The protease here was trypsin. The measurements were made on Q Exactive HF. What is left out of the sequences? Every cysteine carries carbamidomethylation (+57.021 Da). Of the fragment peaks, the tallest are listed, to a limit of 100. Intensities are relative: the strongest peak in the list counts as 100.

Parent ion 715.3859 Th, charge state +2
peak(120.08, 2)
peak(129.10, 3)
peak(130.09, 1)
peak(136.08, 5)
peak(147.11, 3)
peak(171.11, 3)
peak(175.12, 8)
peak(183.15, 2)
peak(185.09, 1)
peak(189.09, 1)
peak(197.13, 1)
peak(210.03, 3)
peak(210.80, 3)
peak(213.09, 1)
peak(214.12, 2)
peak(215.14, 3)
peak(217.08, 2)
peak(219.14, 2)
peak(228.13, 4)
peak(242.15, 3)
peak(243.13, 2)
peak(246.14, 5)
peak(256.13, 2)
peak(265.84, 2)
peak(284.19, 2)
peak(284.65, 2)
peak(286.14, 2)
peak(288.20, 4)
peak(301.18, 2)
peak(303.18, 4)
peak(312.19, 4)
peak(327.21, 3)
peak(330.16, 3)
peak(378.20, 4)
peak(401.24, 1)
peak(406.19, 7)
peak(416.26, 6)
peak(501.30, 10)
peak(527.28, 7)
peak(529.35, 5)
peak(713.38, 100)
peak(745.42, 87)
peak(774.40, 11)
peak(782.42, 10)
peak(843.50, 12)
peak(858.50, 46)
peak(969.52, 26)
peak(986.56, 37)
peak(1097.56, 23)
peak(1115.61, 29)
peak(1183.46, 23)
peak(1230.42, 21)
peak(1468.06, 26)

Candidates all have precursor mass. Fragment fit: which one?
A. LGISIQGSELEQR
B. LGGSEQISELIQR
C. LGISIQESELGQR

B, namely LGGSEQISELIQR.

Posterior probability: 0.99
Labelled peaks:
745.42: y6
858.50: y7
986.56: y8
1115.61: y9
969.52: y8-NH3
175.12: y1
416.26: y3
529.35: y4
228.13: b3
303.18: y2
242.15: internal QI
215.14: internal EL-CO
330.16: internal ISE
171.11: b2
217.08: internal SE
243.13: internal EL
189.09: internal SE-CO